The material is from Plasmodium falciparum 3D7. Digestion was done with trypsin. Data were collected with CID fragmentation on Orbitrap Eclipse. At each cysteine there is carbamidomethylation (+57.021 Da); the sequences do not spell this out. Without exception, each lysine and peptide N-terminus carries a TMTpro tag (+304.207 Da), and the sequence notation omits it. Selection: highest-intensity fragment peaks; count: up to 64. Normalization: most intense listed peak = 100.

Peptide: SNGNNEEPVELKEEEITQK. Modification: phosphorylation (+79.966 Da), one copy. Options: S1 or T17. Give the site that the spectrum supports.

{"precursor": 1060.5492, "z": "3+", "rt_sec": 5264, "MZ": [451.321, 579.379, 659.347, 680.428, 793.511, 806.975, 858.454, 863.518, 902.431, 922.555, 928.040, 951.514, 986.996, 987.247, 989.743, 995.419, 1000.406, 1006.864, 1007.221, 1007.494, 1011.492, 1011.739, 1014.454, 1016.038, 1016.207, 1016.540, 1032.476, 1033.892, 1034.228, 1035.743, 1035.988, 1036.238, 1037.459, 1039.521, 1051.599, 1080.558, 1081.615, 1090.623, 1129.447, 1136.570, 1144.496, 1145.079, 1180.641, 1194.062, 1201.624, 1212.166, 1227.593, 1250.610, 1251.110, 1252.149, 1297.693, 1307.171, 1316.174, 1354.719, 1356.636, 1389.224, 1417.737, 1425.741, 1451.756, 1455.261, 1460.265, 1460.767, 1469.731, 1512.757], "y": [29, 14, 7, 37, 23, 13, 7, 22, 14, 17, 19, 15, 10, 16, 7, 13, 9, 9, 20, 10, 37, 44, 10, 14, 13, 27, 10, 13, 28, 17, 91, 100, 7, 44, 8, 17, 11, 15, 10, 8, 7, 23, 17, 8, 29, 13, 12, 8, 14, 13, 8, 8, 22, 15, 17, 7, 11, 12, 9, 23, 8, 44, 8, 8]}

So it is S1: S[+79.9663]NGNNEEPVELKEEEITQK. Evidence: y3 at 680.428, y4 at 793.511 and y9(2+) at 863.518. Fits S1. Does not fit T17.

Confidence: confident, 99%
Peaks accounted for:
680.428,y3
1201.624,b16-98(2+)
451.321,y1
1016.540,b13-98(2+) iso1
793.511,y4
1145.079,b15-98(2+)
863.518,y9(2+)
1316.174,b18-98(2+)
928.040,y10(2+)
1080.558,b14-98(2+)
1356.636,b10-98
1180.641,y7
922.555,y5
951.514,b12-98(2+)
1090.623,y13(2+)
1354.719,y18(2+)
1016.038,b13-98(2+)
579.379,y2
1251.110,b16(2+) iso1
902.431,b6-98
806.975,y8(2+)
1252.149,b17-98(2+)
1212.166,y15(2+)
1227.593,b9-98
1081.615,y13-18(2+)
1129.447,b7
1000.406,b6
1194.062,b15(2+)
1469.731,b11-98
1297.693,y17(2+)
1051.599,y6
1250.610,b16(2+)
659.347,b4-98